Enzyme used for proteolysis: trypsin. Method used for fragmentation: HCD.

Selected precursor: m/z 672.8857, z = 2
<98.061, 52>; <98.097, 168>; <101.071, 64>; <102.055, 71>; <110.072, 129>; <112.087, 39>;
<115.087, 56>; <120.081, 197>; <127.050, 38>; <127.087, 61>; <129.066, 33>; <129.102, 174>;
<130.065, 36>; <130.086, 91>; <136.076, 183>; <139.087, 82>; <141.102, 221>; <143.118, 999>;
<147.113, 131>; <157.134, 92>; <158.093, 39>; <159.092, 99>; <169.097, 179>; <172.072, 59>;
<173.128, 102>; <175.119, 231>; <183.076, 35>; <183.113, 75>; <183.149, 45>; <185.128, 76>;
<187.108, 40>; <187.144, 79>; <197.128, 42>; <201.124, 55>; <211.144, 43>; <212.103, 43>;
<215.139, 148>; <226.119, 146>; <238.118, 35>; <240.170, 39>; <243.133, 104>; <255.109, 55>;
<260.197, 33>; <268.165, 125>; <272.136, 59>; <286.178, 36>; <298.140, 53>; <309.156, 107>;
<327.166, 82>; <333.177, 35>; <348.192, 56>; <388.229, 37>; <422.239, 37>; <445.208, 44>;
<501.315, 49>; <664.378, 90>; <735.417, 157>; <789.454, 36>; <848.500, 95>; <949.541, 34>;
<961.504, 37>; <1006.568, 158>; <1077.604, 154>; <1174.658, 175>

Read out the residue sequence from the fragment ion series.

Precursor m/z 672.8857 at 2+ works out to 1343.757 Da neutral mass.

With water plus a proton (19.018) as the starting point, the y ladder from the C-terminus reads:
y1 175.119: +156.101 = R
y3 388.229: +213.110 = maybe G + R, or N + V; order not shown
y4 501.315: +113.086 = L/I
y5 664.378: +163.063 = Y
y6 735.417: +71.039 = A
y7 848.500: +113.083 = L/I
y8 949.541: +101.041 = T
y9 1006.568: +57.027 = G
y10 1077.604: +71.036 = A
y11 1174.658: +97.054 = P
Whole peptide (MH+) minus the last y ion: 170.11 = L/I with the terminal +57.02

So far the sequence reads (cam)-LPAGTLAYL[213.110]R, with masses in place of the unread parts. Mass does not tell L from I, so L stands for either.

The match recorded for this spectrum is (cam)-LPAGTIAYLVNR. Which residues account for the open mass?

VN weighs 213.111, for the gap of 213.110.
The peptide's calculated mass is 1343.756 Da.

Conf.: 85%
Peak assignments:
175.119,y1
388.229,y3
501.315,y4
664.378,y5
735.417,y6
848.500,y7
949.541,y8
1006.568,y9
1077.604,y10
1174.658,y11
268.165,b2
158.093,y1-NH3
272.136,y2-NH3
143.118,a1
240.170,a2
101.071,internal AG-CO
129.066,internal AG
141.102,internal PA-CO
157.134,internal IA-CO
169.097,internal PA
185.128,internal IA
187.144,internal TI-CO
197.128,internal TI-H2O
215.139,internal TI
226.119,internal PAG
286.178,internal TIA
327.166,internal PAGT
348.192,internal IAY
112.087,immonium R-NH3
136.076,immonium Y